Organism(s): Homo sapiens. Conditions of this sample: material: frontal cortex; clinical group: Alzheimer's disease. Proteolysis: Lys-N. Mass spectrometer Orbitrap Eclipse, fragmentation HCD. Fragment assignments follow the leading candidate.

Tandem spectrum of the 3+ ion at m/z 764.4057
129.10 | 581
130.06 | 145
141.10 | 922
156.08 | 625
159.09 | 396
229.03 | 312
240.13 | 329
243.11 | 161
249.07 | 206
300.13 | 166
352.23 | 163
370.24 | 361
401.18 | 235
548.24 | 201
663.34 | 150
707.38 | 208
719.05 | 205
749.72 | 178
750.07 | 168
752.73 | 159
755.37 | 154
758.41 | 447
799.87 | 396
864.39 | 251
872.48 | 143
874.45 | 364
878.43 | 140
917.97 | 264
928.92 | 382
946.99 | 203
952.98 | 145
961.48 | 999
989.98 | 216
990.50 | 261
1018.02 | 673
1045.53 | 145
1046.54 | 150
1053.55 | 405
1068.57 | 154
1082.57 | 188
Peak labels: 156.08 -> y1; 243.11 -> y2; 300.13 -> y3; 401.18 -> y4; 548.24 -> y5; 878.43 -> y8; 874.45 -> y16(2+); 917.97 -> y17(2+); 961.48 -> y18(2+); 1018.02 -> y19(2+); 1053.55 -> y20(2+); 370.24 -> b3; 707.38 -> b13(2+); 872.48 -> b16(2+); 1068.57 -> b20(2+); 952.98 -> y18-NH3(2+); 240.13 -> b2-NH3; 352.23 -> b3-H2O; 758.41 -> precursor-H2O(3+)
Putative peptide: (+57.02)-KAISSPTVSRLTDTTKFTGSH, probability 55%; alternatively K(+57.02)AISSPTVSRLTDTTKFTGSH, probability 25%; alternatively other, probability 20%
Localization is not certain.
Precursor neutral mass: 2290.195 Da